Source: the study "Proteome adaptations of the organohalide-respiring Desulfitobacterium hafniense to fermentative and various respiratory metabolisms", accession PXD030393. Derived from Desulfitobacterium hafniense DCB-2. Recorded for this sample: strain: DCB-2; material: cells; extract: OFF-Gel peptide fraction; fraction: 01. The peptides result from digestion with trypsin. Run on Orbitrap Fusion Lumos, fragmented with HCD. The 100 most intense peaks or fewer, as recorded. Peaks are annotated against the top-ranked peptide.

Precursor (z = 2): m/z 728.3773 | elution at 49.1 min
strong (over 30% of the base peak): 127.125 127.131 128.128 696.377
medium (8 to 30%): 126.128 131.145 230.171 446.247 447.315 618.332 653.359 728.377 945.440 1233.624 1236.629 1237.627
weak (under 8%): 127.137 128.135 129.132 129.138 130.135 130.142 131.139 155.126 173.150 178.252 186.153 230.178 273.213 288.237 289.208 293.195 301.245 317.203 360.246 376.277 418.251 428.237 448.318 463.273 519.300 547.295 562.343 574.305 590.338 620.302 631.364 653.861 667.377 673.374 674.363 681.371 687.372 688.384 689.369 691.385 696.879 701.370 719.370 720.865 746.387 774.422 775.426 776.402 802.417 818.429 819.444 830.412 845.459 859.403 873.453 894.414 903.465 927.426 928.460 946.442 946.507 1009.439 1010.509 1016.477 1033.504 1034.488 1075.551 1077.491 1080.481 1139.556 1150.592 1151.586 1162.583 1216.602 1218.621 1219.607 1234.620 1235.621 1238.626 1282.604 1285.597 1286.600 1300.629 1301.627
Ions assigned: 376.28 is y1 +K[+229.1629]; 447.32 is y2 +A; 562.34 is y3 +D; 691.39 is y4 +E; 1010.51 is y7 +TAM[+15.9949]; 1139.56 is y8 +E; 317.20 is b1 +[+229.1629]-S; 446.25 is b2 +E; 547.30 is b3 +T; 618.33 is b4 +A; 894.41 is b6 +M[+15.9949]E; 1009.44 is b7 +D; 1080.48 is b8 +A; 673.37 is y4-H2O; 674.36 is y4-NH3; 774.42 is y5-CH4SO; 845.46 is y6-CH4SO; 946.51 is y7-CH4SO; 1075.55 is y8-CH4SO; 428.24 is b2-H2O; 701.37 is b5-CH4SO; 830.41 is b6-CH4SO; 945.44 is b7-CH4SO; 1016.48 is b8-CH4SO; 289.21 is a1; 418.25 is a2; 519.30 is a3; 590.34 is a4; 696.38 is precursor-CH4SO^2; 719.37 is precursor-H2O^2; 728.38 is precursor^2; 230.17 is intact tag; 126.13 is tag reporter; 127.13 is tag reporter; 127.13 is tag reporter; 127.14 is tag reporter; 128.13 is tag reporter; 128.14 is tag reporter; 129.13 is tag reporter; 129.14 is tag reporter; 130.14 is tag reporter; 130.14 is tag reporter; 131.14 is tag reporter; 131.15 is tag reporter; 448.32 is y2 M+1; 696.88 is precursor-CH4SO^2 M+1; 775.43 is y5-CH4SO M+1; 946.44 is b7-CH4SO M+1
ID: [+229.1629]-SETAM[+15.9949]EDAK[+229.1629]
Certainty: 0.99
Molecular formula: C54[13C]8H104N12[15N]2O23S | Theoretical neutral mass: 1454.7329 Da | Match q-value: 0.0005 | Species: Desulfitobacterium hafniense | Observed mass: 1454.740 Da | Specificity: one end was not made by the enzyme | Residues the ladder does not order: none